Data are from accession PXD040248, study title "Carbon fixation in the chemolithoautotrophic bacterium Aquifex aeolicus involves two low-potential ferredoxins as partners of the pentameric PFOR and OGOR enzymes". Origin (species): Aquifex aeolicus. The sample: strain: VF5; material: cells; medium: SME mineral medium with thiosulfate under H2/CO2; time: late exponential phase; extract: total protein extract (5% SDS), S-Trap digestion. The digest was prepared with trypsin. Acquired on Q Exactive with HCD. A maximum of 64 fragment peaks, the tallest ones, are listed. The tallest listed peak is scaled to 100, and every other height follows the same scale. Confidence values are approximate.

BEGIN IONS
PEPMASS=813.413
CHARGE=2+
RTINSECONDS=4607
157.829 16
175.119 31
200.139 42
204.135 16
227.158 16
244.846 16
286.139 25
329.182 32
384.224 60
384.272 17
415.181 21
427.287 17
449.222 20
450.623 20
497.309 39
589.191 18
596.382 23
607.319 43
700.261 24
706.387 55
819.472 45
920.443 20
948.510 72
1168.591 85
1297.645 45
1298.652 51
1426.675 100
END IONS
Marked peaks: y1 = 175.119; b2 = 200.139; b3 = 329.182; y5 = 607.319; y6 = 706.387; y7 = 819.472; b8 = 920.443; y8 = 948.510; y10 = 1168.591; y11 = 1297.645; y11 isotope = 1298.652; y12 = 1426.675
Possible identities: {"AKEEGYEIVYTAPR": "99%"}
Modifications: none
Formula: C73H112N18O24
Monoisotopic mass: 1624.8097 Da
Taxon: Aquifex aeolicus